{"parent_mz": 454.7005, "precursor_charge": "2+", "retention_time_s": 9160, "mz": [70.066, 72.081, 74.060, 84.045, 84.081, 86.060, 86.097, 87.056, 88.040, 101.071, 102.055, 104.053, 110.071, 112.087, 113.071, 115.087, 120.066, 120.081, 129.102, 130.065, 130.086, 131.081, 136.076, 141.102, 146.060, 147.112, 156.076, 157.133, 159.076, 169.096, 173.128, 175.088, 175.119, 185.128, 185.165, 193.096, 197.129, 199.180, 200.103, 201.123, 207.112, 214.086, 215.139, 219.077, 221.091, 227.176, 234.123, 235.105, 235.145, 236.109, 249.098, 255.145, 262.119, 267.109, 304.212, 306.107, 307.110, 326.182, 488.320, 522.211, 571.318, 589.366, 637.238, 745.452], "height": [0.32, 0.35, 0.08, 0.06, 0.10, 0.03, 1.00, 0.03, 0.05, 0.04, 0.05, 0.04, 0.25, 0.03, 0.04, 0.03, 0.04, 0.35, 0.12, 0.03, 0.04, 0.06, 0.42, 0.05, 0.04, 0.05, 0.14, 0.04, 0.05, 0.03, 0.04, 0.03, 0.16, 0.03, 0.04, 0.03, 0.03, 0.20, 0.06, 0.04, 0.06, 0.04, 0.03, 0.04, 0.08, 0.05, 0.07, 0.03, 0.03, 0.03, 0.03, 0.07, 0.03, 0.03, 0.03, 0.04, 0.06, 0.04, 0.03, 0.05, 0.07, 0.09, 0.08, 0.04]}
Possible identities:
  GTLDC(cm)WR (prob. 0.45)
  GTIDC(cm)WR (prob. 0.45)
The sequence fits with Ile and with Leu.
Identified fragments under the best match: 86.097 [L/I immonium]; 175.119 [y1]; 74.060 [T immonium]; 637.238 [y4]; 131.081 [a2]; 159.076 [b2]; 522.211 [y3]; 88.040 [D immonium]; 112.087 [R-NH3 immonium]

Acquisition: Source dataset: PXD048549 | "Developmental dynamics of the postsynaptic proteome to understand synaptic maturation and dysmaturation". Species in the dataset: Callithrix jacchus and Mus musculus. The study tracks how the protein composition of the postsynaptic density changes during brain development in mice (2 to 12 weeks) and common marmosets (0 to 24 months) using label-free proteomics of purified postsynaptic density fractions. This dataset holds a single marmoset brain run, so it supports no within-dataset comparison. Recorded for this sample: health: normal; time: adult; extract: postsynaptic density fraction. For digestion, trypsin was used. Mass spectrometer: Q Exactive HF-X. Fragmentation method: HCD.